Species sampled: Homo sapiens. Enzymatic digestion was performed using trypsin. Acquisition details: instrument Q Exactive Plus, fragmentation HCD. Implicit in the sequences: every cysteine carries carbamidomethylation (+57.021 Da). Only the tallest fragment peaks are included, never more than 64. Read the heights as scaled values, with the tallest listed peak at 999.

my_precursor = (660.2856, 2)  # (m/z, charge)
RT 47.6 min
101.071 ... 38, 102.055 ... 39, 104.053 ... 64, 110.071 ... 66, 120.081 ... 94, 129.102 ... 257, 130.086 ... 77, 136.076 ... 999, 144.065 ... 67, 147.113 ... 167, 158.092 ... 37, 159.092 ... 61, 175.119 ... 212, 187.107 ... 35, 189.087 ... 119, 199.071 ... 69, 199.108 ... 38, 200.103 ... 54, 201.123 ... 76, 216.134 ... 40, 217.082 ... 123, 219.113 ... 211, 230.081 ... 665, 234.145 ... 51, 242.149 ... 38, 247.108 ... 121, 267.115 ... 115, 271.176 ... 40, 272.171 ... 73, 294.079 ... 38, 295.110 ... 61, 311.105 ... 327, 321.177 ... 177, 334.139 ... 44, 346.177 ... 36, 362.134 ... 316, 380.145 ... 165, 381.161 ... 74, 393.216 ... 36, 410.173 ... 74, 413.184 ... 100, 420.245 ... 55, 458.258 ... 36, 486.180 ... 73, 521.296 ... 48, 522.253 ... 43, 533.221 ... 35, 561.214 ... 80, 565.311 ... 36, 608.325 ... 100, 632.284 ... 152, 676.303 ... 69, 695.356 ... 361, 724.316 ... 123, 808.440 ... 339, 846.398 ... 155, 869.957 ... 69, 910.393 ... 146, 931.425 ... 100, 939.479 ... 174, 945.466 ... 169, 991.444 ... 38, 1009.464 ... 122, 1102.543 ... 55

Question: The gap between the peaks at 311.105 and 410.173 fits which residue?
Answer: That is a gap of 99.068, so it matches valine (V) (residue mass 99.068).

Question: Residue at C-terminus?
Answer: Lysine, K.

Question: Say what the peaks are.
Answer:
  136.08 imm(Y)
  311.11 b2
  129.10 y1-18
  945.47 y8-64
  147.11 y1
  846.40 y7-64
  910.39 y7
  724.32 y6
  1009.46 y8
  247.11 b2-64
  130.09 y1-17
  410.17 b3
  104.05 imm(M)
  159.09 imm(W)
  522.25 y4
  102.06 imm(E)
  991.44 y8-18
  346.18 b3-64
  393.22 y3
  458.26 y4-64

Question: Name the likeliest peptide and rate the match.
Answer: YM[+15.9949]VWSDEM[+15.9949]VK, 99%

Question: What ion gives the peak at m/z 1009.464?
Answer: Identity of m/z 1009.464: y8 - the last 8 residues (VWSDEMVK), charge 1+.